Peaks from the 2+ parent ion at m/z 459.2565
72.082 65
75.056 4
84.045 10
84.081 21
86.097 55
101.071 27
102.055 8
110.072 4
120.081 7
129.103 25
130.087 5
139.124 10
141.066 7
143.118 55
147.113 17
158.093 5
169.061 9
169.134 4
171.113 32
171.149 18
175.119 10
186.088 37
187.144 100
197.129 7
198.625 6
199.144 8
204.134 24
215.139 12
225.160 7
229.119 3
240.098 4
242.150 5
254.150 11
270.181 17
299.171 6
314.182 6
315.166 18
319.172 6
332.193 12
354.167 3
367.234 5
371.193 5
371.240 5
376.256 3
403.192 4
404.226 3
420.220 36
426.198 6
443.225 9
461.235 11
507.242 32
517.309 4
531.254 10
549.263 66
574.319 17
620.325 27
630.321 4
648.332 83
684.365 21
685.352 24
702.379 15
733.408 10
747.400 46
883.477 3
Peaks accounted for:
175.119,y1 +R
319.172,y3 +GS
420.220,y4 +T
549.263,y5 +E
648.332,y6 +V
747.400,y7 +V
171.113,b2 +GI
270.181,b3 +V
158.093,y1-17
403.192,y4-17
531.254,y5-18
630.321,y6-18
143.118,a2
171.149,internal VV-28
199.144,internal VV
229.119,internal VE
72.082,Imm-V
84.045,Imm-E-18
86.097,Imm-L/I
102.055,Imm-E
Best match: GIVVETGSR (confident)
Chemical formula: C38H68N12O14 | Calculated mass: 916.4978 Da | Error: +0.7 ppm | Bonds covered: 6 of 8 | Source protein: Phosphoenolpyruvate-protein phosphotransferase (ptsI, A0A0B7GSZ7) | Location: 179-187 | Measured neutral mass: 916.498 Da | Order not shown by the fragments: G1-I2, G7-S8
Apparently also in the isolation window: TLQLEQGK (2+), giving y1 147.113, y2 204.134, b2 215.139, y3 332.193, y4 461.235, y5 574.319, y6 702.379

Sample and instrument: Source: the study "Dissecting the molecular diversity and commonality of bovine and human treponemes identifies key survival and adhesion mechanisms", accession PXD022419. Sample conditions: organism: Treponema phagedenis; material: cell pellet. For digestion, trypsin was used. Tandem mass spectra were obtained on Q Exactive.